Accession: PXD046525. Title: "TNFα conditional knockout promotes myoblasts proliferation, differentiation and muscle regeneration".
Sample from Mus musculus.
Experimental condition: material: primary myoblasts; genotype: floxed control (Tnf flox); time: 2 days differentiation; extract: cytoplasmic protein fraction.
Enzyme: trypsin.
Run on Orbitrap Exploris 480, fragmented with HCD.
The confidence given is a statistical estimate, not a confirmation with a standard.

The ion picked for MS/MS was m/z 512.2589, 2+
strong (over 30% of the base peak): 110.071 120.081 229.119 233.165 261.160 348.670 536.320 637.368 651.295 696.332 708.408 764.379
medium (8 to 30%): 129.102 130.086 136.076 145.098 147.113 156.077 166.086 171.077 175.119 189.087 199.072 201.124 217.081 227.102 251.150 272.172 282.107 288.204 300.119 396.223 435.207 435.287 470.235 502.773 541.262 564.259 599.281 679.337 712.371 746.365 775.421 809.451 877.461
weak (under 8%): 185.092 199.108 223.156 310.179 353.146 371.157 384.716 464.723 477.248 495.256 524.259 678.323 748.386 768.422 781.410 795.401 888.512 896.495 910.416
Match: LDVPEGSGLH
Probability: 0.99
Monoisotopic mass: 1022.5033 Da
Precursor error: -0.0 ppm
Share of listed intensity explained: 26%
Cleavages seen: 5 of 9
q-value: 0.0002
Source protein: Tripartite motif-containing protein 54 (Trim54, Q9ERP3)
Position in protein: 357-366
Organism: Mus musculus
Measured neutral mass: 1022.503 Da
Order taken from the database: L1-D2, G6-L9
Fragment ions: 696.332 = y7, 348.670 = y7 2+, 229.119 = b2, 110.071 = imm. H, 201.124 = a2, 156.077 = y1, 470.235 = y5, 599.281 = y6, 541.262 = internal PEGSGL, 251.150 = y2-H2O, 310.179 = b3-H2O, 678.323 = y7-H2O, 795.401 = y8, 371.157 = internal PEGS
Further peaks fit a co-eluting peptide: FLLSESGSGK, 2+, precursor 512.77. Ions: 147.113 = y1, 261.160 = b2, 564.259 = y6, 651.295 = y7, 764.379 = y8, 877.461 = y9